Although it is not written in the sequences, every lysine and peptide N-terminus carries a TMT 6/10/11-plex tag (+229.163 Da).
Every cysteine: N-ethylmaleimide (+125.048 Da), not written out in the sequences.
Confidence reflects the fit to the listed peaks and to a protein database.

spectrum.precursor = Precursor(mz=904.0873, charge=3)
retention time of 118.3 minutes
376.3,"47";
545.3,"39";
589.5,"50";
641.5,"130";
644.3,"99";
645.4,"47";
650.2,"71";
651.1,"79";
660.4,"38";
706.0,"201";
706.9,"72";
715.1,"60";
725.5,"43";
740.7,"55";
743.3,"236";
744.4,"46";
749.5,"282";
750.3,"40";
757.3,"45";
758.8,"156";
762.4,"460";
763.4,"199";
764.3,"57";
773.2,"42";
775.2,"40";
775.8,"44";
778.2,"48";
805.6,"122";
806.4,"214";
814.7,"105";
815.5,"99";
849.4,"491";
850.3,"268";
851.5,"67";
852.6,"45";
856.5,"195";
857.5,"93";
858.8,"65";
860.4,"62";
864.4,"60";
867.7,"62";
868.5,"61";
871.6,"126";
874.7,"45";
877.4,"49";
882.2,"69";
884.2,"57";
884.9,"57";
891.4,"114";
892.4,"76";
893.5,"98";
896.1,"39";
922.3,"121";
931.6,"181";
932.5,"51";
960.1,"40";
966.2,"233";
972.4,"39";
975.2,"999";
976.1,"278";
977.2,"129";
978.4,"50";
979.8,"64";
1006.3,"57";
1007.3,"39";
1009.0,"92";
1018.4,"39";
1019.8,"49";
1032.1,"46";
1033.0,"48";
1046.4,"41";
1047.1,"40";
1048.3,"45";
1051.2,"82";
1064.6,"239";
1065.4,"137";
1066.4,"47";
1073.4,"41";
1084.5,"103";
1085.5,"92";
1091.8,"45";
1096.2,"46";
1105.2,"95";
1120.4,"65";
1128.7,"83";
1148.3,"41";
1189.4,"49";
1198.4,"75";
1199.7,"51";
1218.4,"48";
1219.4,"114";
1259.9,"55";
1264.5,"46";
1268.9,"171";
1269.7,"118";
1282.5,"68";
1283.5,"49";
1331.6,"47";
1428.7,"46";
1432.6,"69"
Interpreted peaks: 762.4 (y5); 849.4 (y6); 1282.5 (y10); 545.3 (b3); 644.3 (b4); 743.3 (b5); 856.5 (b6); 1084.5 (b7); 1428.7 (b11); 758.8 (b12++); 931.6 (b15++); 975.2 (b16++); 1105.2 (b18++); 1219.4 (b19++); 1268.9 (b20++); 1264.5 (y10-H2O); 749.5 (b12-H2O++); 641.5 (b10-H2O++ or y10++); 706.0 (b11-H2O++ or y11++); 645.4 (b4 M+1); 744.4 (b5 M+1); 763.4 (y5 M+1); 850.3 (y6 M+1); 857.5 (b6 M+1); 1283.5 (y10 M+1)
Peptide: DAEVVLCGGTESMSQSPYCVR
ID confidence: firm, 99%
Modified residues: only the fixed ones | Error: +4.2 ppm | Explained intensity: 47% | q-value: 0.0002 | From protein: 3-ketoacyl-CoA thiolase, mitochondrial (Acaa2, Q8BWT1) | Species: Mus musculus | Neutral mass: 2709.240 Da | Stretches of unproven order: D1-E3, G8-E11, M13-Q15, P17-Y18

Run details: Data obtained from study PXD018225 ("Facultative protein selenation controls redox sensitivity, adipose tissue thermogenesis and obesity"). In terms of species, the sample is from Mus musculus. The protease here was trypsin. Fragmentation: CID; instrument: LTQ Orbitrap Velos. Fragment masses are of low resolution, good to about 0.5 m/z.